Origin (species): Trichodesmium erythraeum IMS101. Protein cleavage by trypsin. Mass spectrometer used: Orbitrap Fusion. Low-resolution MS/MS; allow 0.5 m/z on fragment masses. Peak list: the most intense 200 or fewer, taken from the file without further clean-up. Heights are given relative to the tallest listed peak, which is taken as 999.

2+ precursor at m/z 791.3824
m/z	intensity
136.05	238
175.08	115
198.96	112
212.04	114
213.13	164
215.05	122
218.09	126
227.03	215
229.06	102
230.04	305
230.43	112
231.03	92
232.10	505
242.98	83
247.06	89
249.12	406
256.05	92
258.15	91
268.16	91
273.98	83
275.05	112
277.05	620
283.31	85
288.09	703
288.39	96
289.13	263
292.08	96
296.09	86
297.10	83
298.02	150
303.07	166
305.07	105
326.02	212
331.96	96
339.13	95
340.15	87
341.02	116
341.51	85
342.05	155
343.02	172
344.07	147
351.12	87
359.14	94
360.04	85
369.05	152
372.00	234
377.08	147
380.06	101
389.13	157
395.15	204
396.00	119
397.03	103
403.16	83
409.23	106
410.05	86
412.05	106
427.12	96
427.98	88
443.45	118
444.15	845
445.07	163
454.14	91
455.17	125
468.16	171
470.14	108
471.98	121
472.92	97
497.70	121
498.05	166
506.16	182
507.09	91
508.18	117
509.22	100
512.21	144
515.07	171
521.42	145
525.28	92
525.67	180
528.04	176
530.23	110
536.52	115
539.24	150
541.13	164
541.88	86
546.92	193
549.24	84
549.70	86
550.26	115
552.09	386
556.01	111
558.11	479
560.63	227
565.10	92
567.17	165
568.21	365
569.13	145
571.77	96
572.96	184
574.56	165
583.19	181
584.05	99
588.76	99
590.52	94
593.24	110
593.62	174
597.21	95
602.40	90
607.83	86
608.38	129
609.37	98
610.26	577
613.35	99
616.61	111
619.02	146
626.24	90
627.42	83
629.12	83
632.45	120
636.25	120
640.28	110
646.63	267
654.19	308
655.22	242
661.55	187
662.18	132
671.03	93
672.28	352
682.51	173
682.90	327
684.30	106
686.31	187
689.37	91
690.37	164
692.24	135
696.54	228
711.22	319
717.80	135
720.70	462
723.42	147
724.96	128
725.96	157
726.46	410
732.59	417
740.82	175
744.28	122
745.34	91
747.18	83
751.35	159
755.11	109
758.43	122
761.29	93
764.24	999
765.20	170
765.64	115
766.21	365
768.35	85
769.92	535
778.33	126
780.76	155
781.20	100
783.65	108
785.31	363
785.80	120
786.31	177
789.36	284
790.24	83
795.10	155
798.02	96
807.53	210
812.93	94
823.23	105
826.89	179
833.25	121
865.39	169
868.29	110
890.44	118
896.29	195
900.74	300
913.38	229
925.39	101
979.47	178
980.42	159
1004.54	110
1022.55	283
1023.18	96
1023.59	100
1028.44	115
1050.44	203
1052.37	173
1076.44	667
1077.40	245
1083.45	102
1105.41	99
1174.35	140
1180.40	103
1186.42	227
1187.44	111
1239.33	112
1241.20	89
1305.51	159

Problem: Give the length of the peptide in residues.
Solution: It contains 13 residues.

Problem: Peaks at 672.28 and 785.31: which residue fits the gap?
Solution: Here the gap is 113.03, a match for leucine or isoleucine (L/I) with its residue mass of 113.08.

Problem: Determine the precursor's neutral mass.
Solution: In daltons, 1580.750, from (m/z − 1.00728) × 2.

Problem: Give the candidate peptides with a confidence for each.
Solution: FETQYQLNNPEAK [secure]

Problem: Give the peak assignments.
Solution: y4+ at 444.15 | y9+ at 1076.44 | b2+ at 277.05 | y5+ at 558.11 | a2+ at 249.12 | y7+ at 785.31 | y6+ at 672.28 | y9+ isotope at 1077.40 | immonium Y at 136.05 | y8+ at 913.38 | b4+ at 506.16 | y4+ isotope at 445.07 | y11+ at 1305.51 | y2+ at 218.09

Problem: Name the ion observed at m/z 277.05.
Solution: Peak at m/z 277.05, assigned b2+: the first 2 residues (FE), charge 1+.

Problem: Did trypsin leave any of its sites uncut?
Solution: No, none.